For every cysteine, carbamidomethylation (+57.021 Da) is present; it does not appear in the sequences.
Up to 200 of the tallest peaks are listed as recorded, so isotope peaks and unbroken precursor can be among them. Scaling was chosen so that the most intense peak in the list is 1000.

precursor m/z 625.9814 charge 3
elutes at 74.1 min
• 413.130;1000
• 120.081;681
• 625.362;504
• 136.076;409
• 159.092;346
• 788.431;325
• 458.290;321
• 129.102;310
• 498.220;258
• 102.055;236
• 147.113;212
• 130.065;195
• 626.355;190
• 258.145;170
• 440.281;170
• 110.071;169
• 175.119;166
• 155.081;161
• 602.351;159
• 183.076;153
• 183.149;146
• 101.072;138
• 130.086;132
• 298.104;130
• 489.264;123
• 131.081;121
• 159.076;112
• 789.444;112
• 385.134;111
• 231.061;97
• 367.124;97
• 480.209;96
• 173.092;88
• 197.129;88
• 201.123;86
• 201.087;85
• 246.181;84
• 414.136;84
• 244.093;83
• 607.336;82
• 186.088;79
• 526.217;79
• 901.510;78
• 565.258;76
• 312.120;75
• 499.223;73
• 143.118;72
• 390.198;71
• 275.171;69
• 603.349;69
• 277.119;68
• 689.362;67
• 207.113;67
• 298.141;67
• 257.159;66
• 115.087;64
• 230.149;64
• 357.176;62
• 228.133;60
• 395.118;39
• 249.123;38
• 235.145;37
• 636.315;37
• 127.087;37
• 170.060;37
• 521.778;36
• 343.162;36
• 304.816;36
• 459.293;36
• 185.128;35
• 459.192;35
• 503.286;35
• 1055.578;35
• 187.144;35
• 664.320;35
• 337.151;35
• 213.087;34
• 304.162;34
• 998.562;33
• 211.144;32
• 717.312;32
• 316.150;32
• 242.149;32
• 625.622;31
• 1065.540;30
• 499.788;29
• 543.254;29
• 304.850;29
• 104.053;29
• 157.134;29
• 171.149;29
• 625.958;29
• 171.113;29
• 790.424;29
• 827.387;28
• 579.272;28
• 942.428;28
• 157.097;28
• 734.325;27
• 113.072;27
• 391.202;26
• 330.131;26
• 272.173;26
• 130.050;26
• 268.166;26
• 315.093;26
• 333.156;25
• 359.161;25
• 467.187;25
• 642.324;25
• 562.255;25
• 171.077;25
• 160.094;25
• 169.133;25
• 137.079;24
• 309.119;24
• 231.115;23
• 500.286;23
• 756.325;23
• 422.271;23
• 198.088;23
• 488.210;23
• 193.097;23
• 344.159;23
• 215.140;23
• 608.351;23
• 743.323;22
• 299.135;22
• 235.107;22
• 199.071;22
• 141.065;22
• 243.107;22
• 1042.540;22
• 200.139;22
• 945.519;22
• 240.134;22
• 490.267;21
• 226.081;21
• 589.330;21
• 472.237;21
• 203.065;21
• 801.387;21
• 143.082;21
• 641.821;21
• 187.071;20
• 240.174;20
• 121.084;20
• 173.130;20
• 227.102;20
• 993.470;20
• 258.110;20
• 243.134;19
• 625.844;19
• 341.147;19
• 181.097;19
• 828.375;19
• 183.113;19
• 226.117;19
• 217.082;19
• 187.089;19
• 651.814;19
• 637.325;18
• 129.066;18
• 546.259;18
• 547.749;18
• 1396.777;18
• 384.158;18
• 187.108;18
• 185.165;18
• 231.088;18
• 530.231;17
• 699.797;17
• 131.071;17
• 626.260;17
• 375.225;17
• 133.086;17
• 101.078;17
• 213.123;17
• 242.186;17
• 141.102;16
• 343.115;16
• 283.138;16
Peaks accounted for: y(1)+ (147.11), y(2)+ (246.18), y(3)+ (375.23), y(4)+ (489.26), y(5)+ (602.35), y(6)+ (788.43), y(7)+ (901.51), y(8)+ (998.56), y(8)++ (499.79), y(9)+ (1055.58), y(11)++ (607.34), b(2)+ (201.09), b(3)+ (330.13), y(1)-H2O+ (129.10), y(1)-NH3+ (130.09), y(4)-NH3+ (472.24), b(2)-H2O+ (183.08), b(3)-H2O+ (312.12), b(4)-H2O+ (459.19), a(1)+ (102.06), a(2)+ (173.09), internal GQG (243.11), internal GPI (268.17), internal FGQ (333.16), internal NEV (343.16), internal GQGT (344.16), internal LNE (357.18), internal WLNE (543.25), imm Q (101.07), imm F (120.08), imm W (159.09), imm F isotope (121.08), imm W isotope (160.09), y(4)+ isotope (490.27), y(8)++ isotope (500.29), y(5)+ isotope (603.35)
Proposed peptide: EAEFGQGTGPIWLNEVK picked at isotope +1
Confidence in the match: 0.90
Competing matches: none found
Calculated mass: 1873.9210 Da
Explained intensity: 31%
Bond coverage: 12 of 16
Protein: Scavenger receptor cysteine-rich type 1 protein M130 (CD163, Q86VB7)
Position in protein: 981-997
Order not shown by the fragments: E1-A2, F4-Q6, G7-T8

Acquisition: Sampled organism(s): Homo sapiens. Protease for the digest: trypsin. The peptide ions were fragmented by HCD.